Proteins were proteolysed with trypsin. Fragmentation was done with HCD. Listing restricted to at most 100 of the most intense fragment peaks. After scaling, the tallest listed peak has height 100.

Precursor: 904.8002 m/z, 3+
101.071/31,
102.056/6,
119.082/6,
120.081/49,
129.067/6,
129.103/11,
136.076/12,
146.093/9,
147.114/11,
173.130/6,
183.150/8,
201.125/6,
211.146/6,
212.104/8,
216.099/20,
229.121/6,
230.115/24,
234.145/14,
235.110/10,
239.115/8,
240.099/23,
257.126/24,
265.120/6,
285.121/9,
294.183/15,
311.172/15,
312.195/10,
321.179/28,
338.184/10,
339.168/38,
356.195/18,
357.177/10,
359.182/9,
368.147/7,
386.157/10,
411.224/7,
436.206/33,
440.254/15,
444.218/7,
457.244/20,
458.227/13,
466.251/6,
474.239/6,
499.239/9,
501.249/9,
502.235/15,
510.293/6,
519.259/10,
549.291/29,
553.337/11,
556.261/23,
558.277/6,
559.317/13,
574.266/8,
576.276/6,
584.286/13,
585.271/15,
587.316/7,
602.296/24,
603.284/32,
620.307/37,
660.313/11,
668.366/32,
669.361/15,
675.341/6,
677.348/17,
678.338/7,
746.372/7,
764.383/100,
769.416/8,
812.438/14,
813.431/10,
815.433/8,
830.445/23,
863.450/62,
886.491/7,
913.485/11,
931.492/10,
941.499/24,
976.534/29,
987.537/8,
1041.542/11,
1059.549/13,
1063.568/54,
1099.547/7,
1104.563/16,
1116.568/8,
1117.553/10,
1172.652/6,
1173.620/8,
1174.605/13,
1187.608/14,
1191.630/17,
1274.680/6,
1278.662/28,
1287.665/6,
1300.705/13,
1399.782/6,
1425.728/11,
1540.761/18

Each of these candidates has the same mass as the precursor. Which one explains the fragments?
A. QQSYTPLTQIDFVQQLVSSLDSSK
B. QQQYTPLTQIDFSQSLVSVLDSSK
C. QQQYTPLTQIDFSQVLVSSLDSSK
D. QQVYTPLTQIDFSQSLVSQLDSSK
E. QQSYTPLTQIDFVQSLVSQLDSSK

It's D: QQVYTPLTQIDFSQSLVSQLDSSK. Number of matched b and y ions: 8 for A, 6 for B, 6 for C, 22 for D and 12 for E.

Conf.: 0.99
Labelled peaks:
a1: 101.071
imm. F: 120.081
y1-18: 129.103
imm. Y: 136.076
y1: 147.114
int SL-28: 173.130
int PL-28: 183.150
int SL: 201.125
int PL: 211.146
int TQ-18: 212.104
int SQ: 216.099
int ID: 229.121
int TQ: 230.115
y2: 234.145
int FS: 235.110
b2-18: 239.115
b2-17: 240.099
b2: 257.126
int YT: 265.120
int TPL-18: 294.183
int TPL: 312.195
y3: 321.179
b3-18: 338.184
b3-17: 339.168
b3: 356.195
int QID: 357.177
y4: 436.206
int PLTQ: 440.254
int TQID: 458.227
b4-18: 501.249
b4-17: 502.235
b4: 519.259
y5: 549.291
int PLTQI: 553.337
y11-18(2+): 587.316
b5-18: 602.296
b5-17: 603.284
b5: 620.307
int PLTQID: 668.366
y6: 677.348
y7-18: 746.372
y7: 764.383
b7-18: 812.438
b7: 830.445
y8: 863.450
b8-18: 913.485
b8: 931.492
y9: 976.534
b9-18: 1041.542
b9: 1059.549
y10: 1063.568
y11-18: 1173.620
y11-17: 1174.605
y11: 1191.630
y12: 1278.662
b11: 1287.665
y13: 1425.728
y14: 1540.761
Further peaks fit a co-eluting peptide: APIEVLAETMPILEQR, charge 2, m/z 905.50; its peaks: b4 411.224, b5 510.293, y7 886.491, y8 987.537, y10 1187.608, y11 1300.705